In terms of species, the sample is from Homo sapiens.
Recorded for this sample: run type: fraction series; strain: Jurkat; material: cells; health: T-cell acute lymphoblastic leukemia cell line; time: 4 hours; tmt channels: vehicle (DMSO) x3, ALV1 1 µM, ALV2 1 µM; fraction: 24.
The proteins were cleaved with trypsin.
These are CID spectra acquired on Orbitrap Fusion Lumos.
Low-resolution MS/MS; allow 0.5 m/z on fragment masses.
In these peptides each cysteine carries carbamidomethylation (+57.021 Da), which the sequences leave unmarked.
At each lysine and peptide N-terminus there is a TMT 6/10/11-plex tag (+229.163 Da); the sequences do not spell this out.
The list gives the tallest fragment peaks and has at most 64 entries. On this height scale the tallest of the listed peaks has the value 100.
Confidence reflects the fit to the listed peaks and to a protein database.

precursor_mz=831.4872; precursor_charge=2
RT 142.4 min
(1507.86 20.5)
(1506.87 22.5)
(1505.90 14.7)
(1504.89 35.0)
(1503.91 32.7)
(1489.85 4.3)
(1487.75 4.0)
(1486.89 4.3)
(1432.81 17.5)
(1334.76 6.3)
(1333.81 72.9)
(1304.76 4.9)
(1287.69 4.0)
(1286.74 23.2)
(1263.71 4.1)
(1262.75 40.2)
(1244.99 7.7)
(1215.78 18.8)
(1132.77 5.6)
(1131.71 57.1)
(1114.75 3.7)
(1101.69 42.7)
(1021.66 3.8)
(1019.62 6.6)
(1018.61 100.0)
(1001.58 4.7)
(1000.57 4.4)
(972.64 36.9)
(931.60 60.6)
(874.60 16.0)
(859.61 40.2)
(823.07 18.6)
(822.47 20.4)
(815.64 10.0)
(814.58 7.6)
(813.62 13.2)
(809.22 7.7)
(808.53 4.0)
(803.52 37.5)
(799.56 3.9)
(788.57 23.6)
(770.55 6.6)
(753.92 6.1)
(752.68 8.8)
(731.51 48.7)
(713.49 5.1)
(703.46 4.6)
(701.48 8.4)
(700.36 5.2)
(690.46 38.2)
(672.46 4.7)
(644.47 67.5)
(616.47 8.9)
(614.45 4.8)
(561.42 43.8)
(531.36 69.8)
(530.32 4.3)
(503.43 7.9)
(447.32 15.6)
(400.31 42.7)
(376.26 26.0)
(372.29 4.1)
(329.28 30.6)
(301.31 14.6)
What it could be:
  VAMLSGALENAK	near certain, 99%
Modified residues: only the fixed ones
Elemental formula: C67[13C]8H130N16[15N]2O21S
Calculated monoisotopic mass: 1660.9588 Da
Mass error: +0.6 ppm
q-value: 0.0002
Source protein: Centrosomal protein POC5 (POC5, Q8NA72)
Protein's organism: Homo sapiens
Precursor neutral mass: 1660.960 Da
Matched peaks:
301.31: a1
329.28: b1
372.29: a2
376.26: y1
400.31: b2
447.32: y2
503.43: a3
531.36: b3
561.42: y3
616.47: a4
644.47: b4
672.46: y4-18
690.46: y4
703.46: a5
713.49: b5-18
731.51: b5
770.55: b6-18
788.57: b6
803.52: y5
822.47: precursor-18^2+
859.61: b7
874.60: y6
931.60: y7
972.64: b8
1000.57: y8-18
1001.58: y8-17
1018.61: y8
1019.62: y8 iso1
1101.69: b9
1114.75: y9-17
1131.71: y9
1132.77: y9 iso1
1215.78: b10
1262.75: y10
1263.71: y10 iso1
1286.74: b11
1287.69: b11 iso1
1333.81: y11
1334.76: y11 iso1